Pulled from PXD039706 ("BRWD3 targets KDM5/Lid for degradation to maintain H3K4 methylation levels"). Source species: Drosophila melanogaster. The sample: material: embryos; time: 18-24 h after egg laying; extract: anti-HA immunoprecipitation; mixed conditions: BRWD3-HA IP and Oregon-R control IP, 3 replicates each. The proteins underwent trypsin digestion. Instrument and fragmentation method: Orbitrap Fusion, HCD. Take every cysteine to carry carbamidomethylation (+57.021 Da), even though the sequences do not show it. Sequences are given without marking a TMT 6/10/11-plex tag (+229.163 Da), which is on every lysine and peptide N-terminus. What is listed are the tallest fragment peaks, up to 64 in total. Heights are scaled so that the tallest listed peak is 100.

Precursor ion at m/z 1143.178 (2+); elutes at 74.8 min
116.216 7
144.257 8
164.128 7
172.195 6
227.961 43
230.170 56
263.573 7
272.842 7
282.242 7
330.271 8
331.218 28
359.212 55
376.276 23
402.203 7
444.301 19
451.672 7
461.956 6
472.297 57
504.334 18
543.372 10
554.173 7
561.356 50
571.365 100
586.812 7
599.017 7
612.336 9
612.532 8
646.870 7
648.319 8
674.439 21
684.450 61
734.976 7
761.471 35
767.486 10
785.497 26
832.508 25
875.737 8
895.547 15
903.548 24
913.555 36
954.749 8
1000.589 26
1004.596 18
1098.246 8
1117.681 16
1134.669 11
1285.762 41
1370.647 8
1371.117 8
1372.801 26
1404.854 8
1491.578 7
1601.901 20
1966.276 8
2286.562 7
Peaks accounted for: y1 +K (376.276); y2 +Q (504.334); y3 +G (561.356); y4 +L (674.439); y5 +S (761.471); y6 +A (832.508); y7 +A (903.548); y8 +T (1004.596); y9 +I (1117.681); y11 +PA (1285.762); y12 +S (1372.801); y14 +TQ (1601.901); b1 +E (359.212); b2 +I (472.297); b3 +V (571.365); b4 +L (684.450); b5 +T (785.497); b6 +Q (913.555); b7 +S (1000.589); b5-H2O (767.486); b6-H2O (895.547); a1 (331.218); a2 (444.301); a3 (543.372); p-NH3++ (1134.669); intact tag (230.170)
Top candidate: EIVLTQSPAITAASLGQK
Confidence: confident
Modifications: only the fixed ones
Monoisotopic mass: 2284.3408 Da
Explained intensity: 77%
Cleavages seen: 16 of 17
Observed mass: 2284.341 Da
Order not shown by the fragments: P8-A9